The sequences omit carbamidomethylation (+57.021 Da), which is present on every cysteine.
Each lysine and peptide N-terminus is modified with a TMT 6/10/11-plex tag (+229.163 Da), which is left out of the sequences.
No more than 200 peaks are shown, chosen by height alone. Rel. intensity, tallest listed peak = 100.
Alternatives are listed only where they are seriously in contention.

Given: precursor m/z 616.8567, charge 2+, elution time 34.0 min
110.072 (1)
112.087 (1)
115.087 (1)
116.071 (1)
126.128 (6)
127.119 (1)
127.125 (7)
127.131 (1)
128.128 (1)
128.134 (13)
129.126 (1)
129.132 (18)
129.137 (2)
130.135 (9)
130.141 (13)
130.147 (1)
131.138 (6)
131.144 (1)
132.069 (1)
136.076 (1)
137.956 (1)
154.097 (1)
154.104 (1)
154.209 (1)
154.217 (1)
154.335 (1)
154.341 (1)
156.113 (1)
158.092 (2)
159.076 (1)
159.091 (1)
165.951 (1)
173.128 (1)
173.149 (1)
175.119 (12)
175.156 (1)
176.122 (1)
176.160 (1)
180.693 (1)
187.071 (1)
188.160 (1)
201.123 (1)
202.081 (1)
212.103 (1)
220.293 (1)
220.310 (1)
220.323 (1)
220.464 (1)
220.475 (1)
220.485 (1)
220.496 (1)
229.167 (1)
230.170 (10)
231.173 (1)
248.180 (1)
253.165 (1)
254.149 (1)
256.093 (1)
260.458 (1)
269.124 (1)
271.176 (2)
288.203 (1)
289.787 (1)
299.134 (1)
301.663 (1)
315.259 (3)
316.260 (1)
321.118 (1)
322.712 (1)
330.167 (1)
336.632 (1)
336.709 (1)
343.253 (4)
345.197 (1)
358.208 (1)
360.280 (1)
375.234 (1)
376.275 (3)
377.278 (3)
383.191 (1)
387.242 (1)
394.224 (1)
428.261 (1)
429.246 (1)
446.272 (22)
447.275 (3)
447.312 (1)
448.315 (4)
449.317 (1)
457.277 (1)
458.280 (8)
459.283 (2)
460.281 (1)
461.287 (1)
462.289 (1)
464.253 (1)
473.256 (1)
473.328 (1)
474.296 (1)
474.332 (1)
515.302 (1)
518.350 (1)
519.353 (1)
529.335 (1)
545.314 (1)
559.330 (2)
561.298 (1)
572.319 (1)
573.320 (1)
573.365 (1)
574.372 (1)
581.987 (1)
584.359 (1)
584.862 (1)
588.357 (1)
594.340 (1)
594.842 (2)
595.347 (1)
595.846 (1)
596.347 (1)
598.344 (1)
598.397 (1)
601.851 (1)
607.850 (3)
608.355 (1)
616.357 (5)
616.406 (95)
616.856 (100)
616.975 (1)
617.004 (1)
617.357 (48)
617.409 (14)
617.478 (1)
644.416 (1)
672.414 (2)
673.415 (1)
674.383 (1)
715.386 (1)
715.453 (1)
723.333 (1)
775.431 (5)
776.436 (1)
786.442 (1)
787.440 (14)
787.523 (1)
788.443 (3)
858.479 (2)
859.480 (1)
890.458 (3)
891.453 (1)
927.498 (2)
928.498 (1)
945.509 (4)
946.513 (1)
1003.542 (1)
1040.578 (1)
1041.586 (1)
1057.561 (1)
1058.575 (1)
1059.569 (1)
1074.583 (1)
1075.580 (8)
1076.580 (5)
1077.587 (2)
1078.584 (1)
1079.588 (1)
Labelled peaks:
ion	m/z
y1+	175.119
y2+	288.203
y3+	375.234
y4+	446.272
y5+	561.298
y6+	674.383
y7+	775.431
y8+	890.458
b1+	343.253
b2+	458.280
b3+	559.330
b4+	672.414
b5+	787.440
b6+	858.479
b7+	945.509
y1-NH3+	158.092
y2-NH3+	271.176
y3-NH3+	358.208
y4-H2O+	428.261
y4-NH3+	429.246
b7-H2O+	927.498
b8-H2O+	1040.578
a1+	315.259
a4+	644.416
p-H2O++	607.850
p++	616.856
internal-AS	159.076
internal-SI-CO	173.128
internal-DA	187.071
internal-SI	201.123
internal-DTL	330.167
immonium R-NH3	112.087
whole tag	230.170
reporter	126.128
reporter	127.119
reporter	127.125
reporter	127.131
reporter	128.128
reporter	128.134
reporter	129.126
reporter	129.132
reporter	129.137
reporter	130.135
reporter	130.141
reporter	130.147
reporter	131.138
reporter	131.144
y1+ isotope	176.122
whole tag isotope	231.173
a1+ isotope	316.260
y4+ isotope	447.275
b2+ isotope	459.283
b2+ 2nd isotope	460.281
p-H2O++ isotope	608.355
p++ isotope	617.357
b4+ isotope	673.415
y7+ isotope	776.436
b5+ isotope	788.443
b6+ isotope	859.480
b7-H2O+ isotope	928.498
b7+ isotope	946.513
b8-H2O+ isotope	1041.586
Possible sequences:
- IDTLDASIR [confident]
PTMs: only the fixed ones
Error: +1.1 ppm
Intensity explained: 65%
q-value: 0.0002
Precursor neutral mass: 1231.699 Da

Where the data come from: The material is from Oceanidesulfovibrio marinus. Protein cleavage by trypsin. Precursors were fragmented using HCD; instrument: Q Exactive Plus.